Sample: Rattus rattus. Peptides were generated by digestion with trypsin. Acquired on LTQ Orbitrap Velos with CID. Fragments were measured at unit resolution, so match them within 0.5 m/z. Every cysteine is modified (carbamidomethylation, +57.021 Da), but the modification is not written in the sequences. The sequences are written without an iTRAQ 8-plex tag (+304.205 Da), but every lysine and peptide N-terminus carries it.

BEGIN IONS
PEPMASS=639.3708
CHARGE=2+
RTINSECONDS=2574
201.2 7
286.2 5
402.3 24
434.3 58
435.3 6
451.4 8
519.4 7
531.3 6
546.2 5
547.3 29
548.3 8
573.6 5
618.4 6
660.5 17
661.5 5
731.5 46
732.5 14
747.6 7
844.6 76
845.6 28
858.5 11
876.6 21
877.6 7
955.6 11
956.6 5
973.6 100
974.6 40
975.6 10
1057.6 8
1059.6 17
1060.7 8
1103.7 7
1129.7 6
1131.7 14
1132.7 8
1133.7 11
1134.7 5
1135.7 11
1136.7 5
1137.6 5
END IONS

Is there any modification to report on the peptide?
No, none.

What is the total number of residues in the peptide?
Its length is 8 residues.

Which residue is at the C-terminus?
Arginine, symbol R.

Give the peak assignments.
402.3 y3, 531.3 y4, 618.4 y5, 731.5 y6, 844.6 y7, 434.3 b1, 547.3 b2, 660.5 b3, 747.6 b4, 876.6 b5, 1103.7 b7, 286.2 y2-NH3, 858.5 b5-H2O, 519.4 a2, 435.3 b1 isotope, 548.3 b2 isotope, 661.5 b3 isotope, 732.5 y6 isotope, 845.6 y7 isotope, 877.6 b5 isotope

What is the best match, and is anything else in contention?
EIISEVQR (0.99)

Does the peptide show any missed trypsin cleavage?
No.

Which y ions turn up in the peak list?
y3, y4, y5, y6 and y7.

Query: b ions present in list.
b1, b2, b3, b4, b5 and b7.